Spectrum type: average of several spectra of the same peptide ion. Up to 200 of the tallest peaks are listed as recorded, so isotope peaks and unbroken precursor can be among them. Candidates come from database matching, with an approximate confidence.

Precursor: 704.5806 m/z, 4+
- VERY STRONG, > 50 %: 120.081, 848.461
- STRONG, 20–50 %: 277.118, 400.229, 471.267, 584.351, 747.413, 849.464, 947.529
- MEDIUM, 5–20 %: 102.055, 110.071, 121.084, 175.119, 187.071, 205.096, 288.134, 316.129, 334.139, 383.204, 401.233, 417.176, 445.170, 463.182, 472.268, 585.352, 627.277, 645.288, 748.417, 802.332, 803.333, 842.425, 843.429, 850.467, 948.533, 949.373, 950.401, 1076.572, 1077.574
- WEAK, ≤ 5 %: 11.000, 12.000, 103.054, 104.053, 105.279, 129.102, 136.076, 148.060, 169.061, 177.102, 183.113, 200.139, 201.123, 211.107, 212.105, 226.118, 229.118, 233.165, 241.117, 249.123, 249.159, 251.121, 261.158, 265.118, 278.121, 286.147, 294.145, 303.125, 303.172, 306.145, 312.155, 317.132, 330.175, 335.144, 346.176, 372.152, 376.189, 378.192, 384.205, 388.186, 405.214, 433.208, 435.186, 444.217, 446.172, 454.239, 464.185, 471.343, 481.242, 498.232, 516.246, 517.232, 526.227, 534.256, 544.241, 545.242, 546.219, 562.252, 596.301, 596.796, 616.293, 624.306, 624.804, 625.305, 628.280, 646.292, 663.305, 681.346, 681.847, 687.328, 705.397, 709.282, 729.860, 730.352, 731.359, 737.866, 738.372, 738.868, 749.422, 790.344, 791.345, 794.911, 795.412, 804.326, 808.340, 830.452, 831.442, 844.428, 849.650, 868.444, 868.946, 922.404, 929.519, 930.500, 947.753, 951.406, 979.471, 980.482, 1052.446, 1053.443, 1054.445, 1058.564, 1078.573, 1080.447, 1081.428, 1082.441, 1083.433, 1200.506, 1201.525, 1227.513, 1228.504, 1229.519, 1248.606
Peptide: RGTENEDFMFLNLGPN(+0.98)HPSAHGAFR (very likely, 90%); alternatively RGTENEDFMFLN(+0.98)LGPNHPSAHGAFR (long shot, 5%)
Mods: deamidation on N16 | Molecular formula: C123H179N37O38S | Intensity explained: 23% | Protein: NADH-quinone oxidoreductase subunit C/D (nuoC, P33599) | Position in protein: 204-228 | Protein's organism: Escherichia coli | Order not fixed by the main ion series: R1-E4, N5-E6, P15-N16, S19-A20, H21-G22, A23-F24
Annotated peaks (best match): 102.06 immonium E, 104.05 immonium M, 110.07 immonium H, 120.08 immonium F, 121.08 immonium F 13C, 175.12 y1, 249.12 y7+++, 294.15 y5++, 376.19 y3-NH3, 433.21 y4-NH3, 444.22 b4, 481.24 y9-H2O++, 596.30 y11++, 596.80 y11++ 13C, 616.29 y12-NH3++, 624.80 y12++, 625.31 y12++ 13C, 681.35 y13++, 681.85 y13++ 13C, 687.33 b6, 729.86 y14-NH3++, 730.35 y14-NH3++ 13C, 738.37 y14++, 738.87 y14++ 13C, 794.91 y15++, 795.41 y15++ 13C, 802.33 b7, 803.33 b7 13C, 804.33 b7 13C2, 808.34 b22+++, 842.43 y8, 843.43 y8 13C, 844.43 y8 13C2, 868.44 y16++, 868.95 y16++ 13C, 949.37 b8, 979.47 y9, 1052.45 a9, 1053.44 a9 13C, 1054.45 a9 13C2, 1080.45 b9, 1227.51 b10, 1248.61 y12

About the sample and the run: The sample comes from Escherichia coli. Fragmentation: HCD.